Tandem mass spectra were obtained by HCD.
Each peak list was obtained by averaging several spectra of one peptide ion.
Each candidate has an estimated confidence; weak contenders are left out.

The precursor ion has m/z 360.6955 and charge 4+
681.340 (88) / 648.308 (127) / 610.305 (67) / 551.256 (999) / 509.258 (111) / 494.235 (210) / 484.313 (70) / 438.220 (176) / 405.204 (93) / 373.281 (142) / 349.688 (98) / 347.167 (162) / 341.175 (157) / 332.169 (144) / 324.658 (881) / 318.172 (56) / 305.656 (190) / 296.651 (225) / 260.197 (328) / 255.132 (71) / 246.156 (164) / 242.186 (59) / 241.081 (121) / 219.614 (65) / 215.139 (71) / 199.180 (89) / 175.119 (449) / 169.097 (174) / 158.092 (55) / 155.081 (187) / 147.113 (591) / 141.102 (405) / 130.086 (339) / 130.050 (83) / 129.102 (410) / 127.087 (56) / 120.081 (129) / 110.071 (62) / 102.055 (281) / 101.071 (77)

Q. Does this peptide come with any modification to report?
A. No, none.

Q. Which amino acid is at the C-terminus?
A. Lysine (K)

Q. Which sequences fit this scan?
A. GRSHATAQEEILK
Confidence in the match: firm

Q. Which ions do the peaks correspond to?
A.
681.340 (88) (b7) / 648.308 (127) (n/a) / 610.305 (67) (b6) / 551.256 (999) (n/a) / 509.258 (111) (b5) / 494.235 (210) (n/a) / 484.313 (70) (y4-18) / 438.220 (176) (b4) / 405.204 (93) (b8^2+) / 373.281 (142) (y3) / 349.688 (98) (n/a) / 347.167 (162) (n/a) / 341.175 (157) (b7^2+) / 332.169 (144) (b7-18^2+) / 324.658 (881) (n/a) / 318.172 (56) (n/a) / 305.656 (190) (b6^2+) / 296.651 (225) (b6-18^2+) / 260.197 (328) (y2) / 255.132 (71) (b5^2+) / 246.156 (164) (n/a) / 242.186 (59) (y2-18) / 241.081 (121) (n/a) / 219.614 (65) (b4^2+) / 215.139 (71) (n/a) / 199.180 (89) (n/a) / 175.119 (449) (n/a) / 169.097 (174) (n/a) / 158.092 (55) (n/a) / 155.081 (187) (n/a) / 147.113 (591) (y1) / 141.102 (405) (n/a) / 130.086 (339) (y1-17) / 130.050 (83) (n/a) / 129.102 (410) (y1-18) / 127.087 (56) (n/a) / 120.081 (129) (n/a) / 110.071 (62) (imm. H) / 102.055 (281) (imm. E) / 101.071 (77) (imm. Q)

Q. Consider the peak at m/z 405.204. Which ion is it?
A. The signal at m/z 405.204 is annotated b8^2+: the first 8 residues (GRSHATAQ), charge 2+.

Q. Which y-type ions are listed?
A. y1, y2 and y3.

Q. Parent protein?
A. RNA polymerase sigma factor RpoD (rpoD, P00579), residues 239 to 251.

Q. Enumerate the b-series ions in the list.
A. b4, b5, b6, b7 and b8.